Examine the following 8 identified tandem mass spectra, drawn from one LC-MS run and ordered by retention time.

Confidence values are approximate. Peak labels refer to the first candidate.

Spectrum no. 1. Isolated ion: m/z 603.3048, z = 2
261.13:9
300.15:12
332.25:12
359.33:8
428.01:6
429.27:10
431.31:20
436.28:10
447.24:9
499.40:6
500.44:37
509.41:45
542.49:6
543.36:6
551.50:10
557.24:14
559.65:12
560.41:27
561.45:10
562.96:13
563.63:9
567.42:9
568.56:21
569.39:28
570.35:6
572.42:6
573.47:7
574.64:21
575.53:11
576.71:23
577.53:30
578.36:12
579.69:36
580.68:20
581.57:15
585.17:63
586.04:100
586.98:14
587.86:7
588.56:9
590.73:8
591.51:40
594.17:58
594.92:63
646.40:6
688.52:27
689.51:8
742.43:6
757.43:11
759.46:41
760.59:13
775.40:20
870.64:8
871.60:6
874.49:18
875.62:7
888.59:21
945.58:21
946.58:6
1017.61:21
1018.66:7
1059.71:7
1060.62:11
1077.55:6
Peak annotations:
y2 +NK: 261.13
y3 +A: 332.25
y4 +V: 431.31
y5 +E: 560.41
y6 +K: 688.52
y7 +A: 759.46
y8 +E: 888.59
y9 +E: 1017.61
y9^2: 509.41
b4: 447.24
b6 +AK: 646.40
b7 +E: 775.40
b8 +V: 874.49
b9 +A: 945.58
b10 +N: 1059.71
y5-H2O: 542.49
y7-NH3: 742.43
y8-H2O: 870.64
b3-H2O: 300.15
b4-H2O: 429.27
b7-H2O: 757.43
precursor-H2O^2: 594.17
y5 iso1: 561.45
y6 iso1: 689.51
y7 iso1: 760.59
b8 iso1: 875.62
b9 iso1: 946.58
y9 iso1: 1018.66
Likeliest peptide: STEEAKEVANK (0.99)

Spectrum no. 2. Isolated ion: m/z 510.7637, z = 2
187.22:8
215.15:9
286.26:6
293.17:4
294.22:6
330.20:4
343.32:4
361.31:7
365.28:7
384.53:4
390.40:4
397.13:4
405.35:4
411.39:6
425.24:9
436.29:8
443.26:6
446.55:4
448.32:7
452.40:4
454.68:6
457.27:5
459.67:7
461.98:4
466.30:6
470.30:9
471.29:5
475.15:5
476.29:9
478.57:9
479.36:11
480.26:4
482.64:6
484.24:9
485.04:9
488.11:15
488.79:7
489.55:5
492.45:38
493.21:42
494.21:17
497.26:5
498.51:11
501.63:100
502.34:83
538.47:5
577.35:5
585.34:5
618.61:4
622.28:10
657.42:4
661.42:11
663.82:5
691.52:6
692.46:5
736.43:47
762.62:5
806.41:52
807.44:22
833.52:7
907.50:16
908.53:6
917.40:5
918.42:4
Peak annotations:
y3 +TLK: 361.31
y4 +S: 448.32
y5 +E: 577.35
y6 +N: 691.52
y7 +D: 806.41
y8 +T: 907.50
b2 +LT: 215.15
b3 +D: 330.20
y3-H2O: 343.32
a2: 187.22
precursor-H2O^2: 501.63
y7 iso1: 807.44
y8 iso1: 908.53
Likeliest peptide: LTDNESTLK (0.98)

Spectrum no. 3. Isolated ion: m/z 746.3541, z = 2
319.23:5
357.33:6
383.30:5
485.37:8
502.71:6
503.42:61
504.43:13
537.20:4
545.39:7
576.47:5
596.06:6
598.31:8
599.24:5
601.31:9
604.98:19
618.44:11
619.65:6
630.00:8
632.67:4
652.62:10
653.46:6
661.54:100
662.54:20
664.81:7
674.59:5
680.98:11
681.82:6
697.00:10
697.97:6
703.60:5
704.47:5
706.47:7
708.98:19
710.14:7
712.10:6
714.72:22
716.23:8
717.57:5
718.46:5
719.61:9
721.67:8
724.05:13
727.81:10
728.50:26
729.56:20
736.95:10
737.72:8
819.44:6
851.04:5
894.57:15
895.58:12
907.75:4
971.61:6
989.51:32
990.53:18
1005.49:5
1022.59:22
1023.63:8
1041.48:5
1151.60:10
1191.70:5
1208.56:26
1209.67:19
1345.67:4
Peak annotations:
y3 +TAK: 319.23
y5 +PS: 503.42
y6 +D: 618.44
y8 +M[Oxidation]E: 894.57
y9 +Q: 1022.59
y10 +E: 1151.60
y10^2: 576.47
y11 +G: 1208.56
y11^2: 604.98
y12^2 +I: 661.54
y13^2 +A: 697.00
b6: 598.31
b9 +M[Oxidation]ED: 989.51
b13: 1345.67
y5-H2O: 485.37
y6-NH3: 601.31
y9-NH3: 1005.49
y12-H2O^2: 652.62
b7-NH3: 728.50
b9-H2O: 971.61
a7: 717.57
y5 iso1: 504.43
b9 iso1: 990.53
y9 iso1: 1023.63
y11 iso1: 1209.67
Likeliest peptide: VAIGEQM[Oxidation]EDPSTAK (0.99)

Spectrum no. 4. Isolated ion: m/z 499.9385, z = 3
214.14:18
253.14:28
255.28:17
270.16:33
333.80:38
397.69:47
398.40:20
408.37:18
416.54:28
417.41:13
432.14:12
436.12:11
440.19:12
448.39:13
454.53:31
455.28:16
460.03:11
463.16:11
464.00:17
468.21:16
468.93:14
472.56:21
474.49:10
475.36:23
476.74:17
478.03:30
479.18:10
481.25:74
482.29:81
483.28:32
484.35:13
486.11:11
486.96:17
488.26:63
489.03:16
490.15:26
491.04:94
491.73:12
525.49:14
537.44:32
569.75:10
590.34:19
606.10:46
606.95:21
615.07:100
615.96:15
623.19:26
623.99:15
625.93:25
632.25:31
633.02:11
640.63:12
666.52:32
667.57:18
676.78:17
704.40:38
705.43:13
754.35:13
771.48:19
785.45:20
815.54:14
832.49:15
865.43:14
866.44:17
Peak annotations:
y4: 475.36
y5 +D: 590.34
y6 +N: 704.40
y7 +Q: 832.49
y8^2 +E: 481.25
y11^2 +PGI: 615.07
b2 +LR: 270.16
b5 +PGI: 537.44
b6 +E: 666.52
b6^2: 333.80
b7^2 +Q: 397.69
b11^2: 625.93
b6 iso1: 667.57
y6 iso1: 705.43
Likeliest peptide: LRPGIEQNDLNTK (0.99)

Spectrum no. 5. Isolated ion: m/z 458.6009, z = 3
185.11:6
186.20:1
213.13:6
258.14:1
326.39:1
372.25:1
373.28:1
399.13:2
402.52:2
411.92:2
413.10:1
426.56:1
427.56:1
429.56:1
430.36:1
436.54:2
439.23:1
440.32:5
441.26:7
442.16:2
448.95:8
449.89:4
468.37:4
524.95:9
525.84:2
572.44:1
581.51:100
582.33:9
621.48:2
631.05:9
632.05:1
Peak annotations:
y8^2: 468.37
y9^2 +L: 524.95
y10^2 +L: 581.51
y11^2 +V: 631.05
b2 +LV: 213.13
b8-H2O^2: 440.32
a2: 185.11
Likeliest peptide: LVLLIEDTDKSK (0.90)

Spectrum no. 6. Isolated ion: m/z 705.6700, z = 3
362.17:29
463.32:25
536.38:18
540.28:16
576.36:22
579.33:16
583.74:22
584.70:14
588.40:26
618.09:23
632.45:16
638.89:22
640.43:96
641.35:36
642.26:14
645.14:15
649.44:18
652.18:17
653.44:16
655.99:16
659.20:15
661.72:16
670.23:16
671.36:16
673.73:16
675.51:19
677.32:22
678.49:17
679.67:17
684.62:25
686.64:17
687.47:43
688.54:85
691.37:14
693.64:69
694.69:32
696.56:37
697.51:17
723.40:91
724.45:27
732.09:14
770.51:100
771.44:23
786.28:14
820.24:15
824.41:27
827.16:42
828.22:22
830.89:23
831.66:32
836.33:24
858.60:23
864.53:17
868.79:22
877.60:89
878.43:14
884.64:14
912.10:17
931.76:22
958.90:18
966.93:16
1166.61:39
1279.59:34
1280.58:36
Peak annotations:
y3 +SQK: 362.17
y4 +T: 463.32
y5 +L: 576.36
y6 +F: 723.40
y7 +I: 836.33
y9^2 +EL: 540.28
y11^2 +DE: 661.72
b10: 1166.61
b10^2: 583.74
b11 +L: 1279.59
b11^2: 640.43
b12^2 +I: 696.56
b13^2 +F: 770.51
b14^2 +L: 827.16
b15^2 +T: 877.60
b16-H2O^2: 912.10
y6 iso1: 724.45
Likeliest peptide: ALDQAM[Oxidation]M[Oxidation]DEELIFLTSQK (0.90)

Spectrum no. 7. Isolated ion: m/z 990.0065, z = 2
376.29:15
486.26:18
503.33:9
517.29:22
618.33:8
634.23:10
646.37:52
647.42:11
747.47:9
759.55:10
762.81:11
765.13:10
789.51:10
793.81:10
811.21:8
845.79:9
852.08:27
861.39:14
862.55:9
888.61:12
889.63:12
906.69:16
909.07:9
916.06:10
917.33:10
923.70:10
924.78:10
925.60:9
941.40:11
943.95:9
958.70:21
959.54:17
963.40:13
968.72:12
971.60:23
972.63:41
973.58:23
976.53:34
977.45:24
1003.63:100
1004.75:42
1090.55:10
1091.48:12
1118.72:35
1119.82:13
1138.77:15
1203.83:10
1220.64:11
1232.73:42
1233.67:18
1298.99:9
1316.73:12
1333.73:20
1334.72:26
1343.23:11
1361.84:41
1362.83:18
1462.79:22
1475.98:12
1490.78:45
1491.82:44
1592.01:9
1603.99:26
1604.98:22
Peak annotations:
y4: 517.29
y5 +E: 646.37
y6 +I: 759.55
y7 +F: 906.69
y8 +P: 1003.63
y9 +D: 1118.72
y10 +N: 1232.73
y11 +E: 1361.84
y12 +E: 1490.78
y13 +I: 1603.99
y14^2 +V: 852.08
b3 +IYV: 376.29
b5 +IE: 618.33
b6 +E: 747.47
b7 +N: 861.39
b8 +D: 976.53
b10 +PF: 1220.64
b11 +I: 1333.73
b12 +E: 1462.79
y7-H2O: 888.61
b11-NH3: 1316.73
y5 iso1: 647.42
b7 iso1: 862.55
b8 iso1: 977.45
y8 iso1: 1004.75
y9 iso1: 1119.82
y10 iso1: 1233.67
y11 iso1: 1362.83
y12 iso1: 1491.82
y13 iso1: 1604.98
Likeliest peptide: IYVIEENDPFIEEQIK (0.99)

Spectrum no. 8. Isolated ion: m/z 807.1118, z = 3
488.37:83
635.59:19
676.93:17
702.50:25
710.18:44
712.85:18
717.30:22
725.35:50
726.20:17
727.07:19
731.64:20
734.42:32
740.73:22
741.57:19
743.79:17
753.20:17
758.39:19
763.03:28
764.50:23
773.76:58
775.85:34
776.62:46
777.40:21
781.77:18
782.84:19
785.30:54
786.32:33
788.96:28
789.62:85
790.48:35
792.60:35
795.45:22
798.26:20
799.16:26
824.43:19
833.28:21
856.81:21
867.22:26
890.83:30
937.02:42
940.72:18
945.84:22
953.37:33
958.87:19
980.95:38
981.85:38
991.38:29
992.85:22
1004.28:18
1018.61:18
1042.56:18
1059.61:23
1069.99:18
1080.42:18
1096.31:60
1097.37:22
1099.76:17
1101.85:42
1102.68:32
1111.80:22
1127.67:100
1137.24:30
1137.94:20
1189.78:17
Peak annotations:
y7: 702.50
y17^2: 785.30
y19^2 +PI: 890.83
y22^2 +GGL: 1004.28
y24^2 +PS: 1096.31
b16^2: 717.30
b21^2: 945.84
b22^2 +A: 980.95
b24^2 +QI: 1101.85
b25^2 +A: 1137.24
Likeliest peptide: EVPSGGLPIAAGAVVDNVATAAQIAK (0.90)

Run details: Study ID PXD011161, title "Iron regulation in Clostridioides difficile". Biological source: Clostridioides difficile 050-P50-2011. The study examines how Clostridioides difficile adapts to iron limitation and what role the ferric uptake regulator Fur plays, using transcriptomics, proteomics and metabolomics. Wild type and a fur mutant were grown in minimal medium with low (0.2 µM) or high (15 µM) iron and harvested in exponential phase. Cells lysed by sonication in urea/thiourea/CHAPS buffer, acetone precipitation, SDS-PAGE with lanes cut into 10 slices, in-gel trypsin digestion; nanoLC (self-packed C18, 80 min acetic acid/acetonitrile gradient) on an Orbitrap Elite. Conditions of this sample: material: cells (cytoplasmic proteome); genotype: wild type; treatment: high iron; dose: 15 µM iron; time: exponential growth phase; medium: Clostridium difficile minimal medium (CDMM). Proteins were cut into peptides with trypsin. Instrument: LTQ Orbitrap Elite, CID. Low-resolution MS/MS; allow 0.5 m/z on fragment masses.